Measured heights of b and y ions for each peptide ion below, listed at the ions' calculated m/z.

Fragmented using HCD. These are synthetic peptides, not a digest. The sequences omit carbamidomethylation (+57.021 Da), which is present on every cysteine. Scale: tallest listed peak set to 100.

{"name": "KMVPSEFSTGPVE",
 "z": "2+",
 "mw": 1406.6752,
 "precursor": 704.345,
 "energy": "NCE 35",
 "mz_values": [148.060, 247.129, 260.143, 336.673, 344.182, 359.211, 401.203, 410.207, 453.723, 456.264, 502.251, 532.758, 543.296, 581.284, 589.283, 672.339, 736.351, 819.407, 906.439, 1007.487, 1049.479, 1064.508, 1260.629],
 "intensity_values": [40, 14, 10, 1, 63, 100, 33, 4, 3, 3, 12, 1, 6, 3, 10, 25, 3, 19, 9, 7, 9, 66, 3],
 "ion": ["y(1)", "y(2)", "b(2)", "b(6)++", "y(3)", "b(3)", "y(4)", "b(7)++", "b(8)++", "b(4)", "y(5)", "b(10)++", "b(5)", "b(11)++", "y(6)", "b(6)", "y(7)", "b(7)", "b(8)", "b(9)", "y(10)", "b(10)", "b(12)"]}

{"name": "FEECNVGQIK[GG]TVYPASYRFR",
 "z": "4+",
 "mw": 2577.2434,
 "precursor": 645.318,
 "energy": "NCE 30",
 "mz_values": [175.119, 277.118, 322.187, 364.696, 406.161, 448.741, 501.269, 530.272, 538.963, 566.192, 579.806, 581.649, 600.657, 630.330, 633.679, 671.694, 680.234, 725.037, 728.384, 751.399, 768.051, 779.303, 807.941, 811.066, 836.324, 871.970, 896.474, 900.481, 950.015, 964.383, 1007.037, 1059.537, 1077.467, 1087.052],
 "intensity_values": [4, 46, 1, 1, 6, 24, 15, 31, 16, 2, 26, 2, 12, 100, 8, 4, 5, 15, 1, 73, 10, 6, 36, 3, 2, 14, 5, 99, 18, 4, 20, 1, 2, 3],
 "ion": ["y(1)", "b(2)", "y(2)", "y(5)++", "b(3)", "y(7)++", "y(11)+++", "y(8)++", "y(12)+++", "b(4)", "y(9)++", "y(13)+++", "y(14)+++", "y(10)++", "y(15)+++", "y(16)+++", "b(5)", "y(17)+++", "y(5)", "y(11)++", "y(18)+++", "b(6)", "y(12)++", "y(19)+++", "b(7)", "y(13)++", "y(7)", "y(14)++", "y(15)++", "b(8)", "y(16)++", "y(8)", "b(9)", "y(17)++"]}

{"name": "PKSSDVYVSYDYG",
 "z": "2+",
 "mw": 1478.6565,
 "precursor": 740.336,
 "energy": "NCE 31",
 "mz_values": [226.155, 239.103, 313.187, 354.130, 389.193, 400.219, 438.727, 482.243, 515.246, 517.193, 604.225, 614.314, 621.288, 777.378, 876.446, 963.478, 1126.542, 1241.568],
 "intensity_values": [21, 93, 4, 16, 4, 3, 5, 9, 19, 6, 8, 57, 51, 74, 100, 39, 15, 76],
 "ion": ["b(2)", "y(2)", "b(3)", "y(3)", "b(7)++", "b(4)", "b(8)++", "b(9)++", "b(5)", "y(4)", "y(5)", "b(6)", "b(11)++", "b(7)", "b(8)", "b(9)", "b(10)", "b(11)"]}

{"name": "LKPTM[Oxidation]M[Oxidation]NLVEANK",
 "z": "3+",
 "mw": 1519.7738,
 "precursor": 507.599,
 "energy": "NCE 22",
 "mz_values": [147.113, 242.186, 261.156, 280.656, 332.193, 337.198, 367.682, 424.704, 461.235, 481.246, 530.780, 541.254, 560.304, 587.322, 591.778, 595.301, 630.820, 640.305, 673.388, 704.352, 734.358, 787.431, 848.400, 961.485],
 "intensity_values": [3, 26, 3, 4, 6, 1, 1, 10, 34, 22, 4, 2, 61, 3, 1, 1, 2, 100, 6, 8, 1, 3, 10, 5],
 "ion": ["y(1)", "b(2)", "y(2)", "y(5)++", "y(3)", "y(6)++", "b(6)++", "b(7)++", "y(4)", "b(8)++", "b(9)++", "y(9)++", "y(5)", "b(5)", "y(10)++", "b(10)++", "b(11)++", "y(11)++", "y(6)", "y(12)++", "b(6)", "y(7)", "b(7)", "b(8)"]}

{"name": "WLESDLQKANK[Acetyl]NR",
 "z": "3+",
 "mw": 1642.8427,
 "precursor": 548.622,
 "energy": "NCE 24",
 "mz_values": [300.171, 386.725, 429.213, 450.754, 507.296, 564.810, 573.310, 608.326, 644.347, 672.847, 729.389, 772.442],
 "intensity_values": [9, 2, 2, 2, 6, 5, 3, 22, 4, 100, 40, 2],
 "ion": ["b(2)", "y(6)++", "b(3)", "y(7)++", "y(8)++", "y(9)++", "y(4)", "y(10)++", "y(5)", "y(11)++", "y(12)++", "y(6)"]}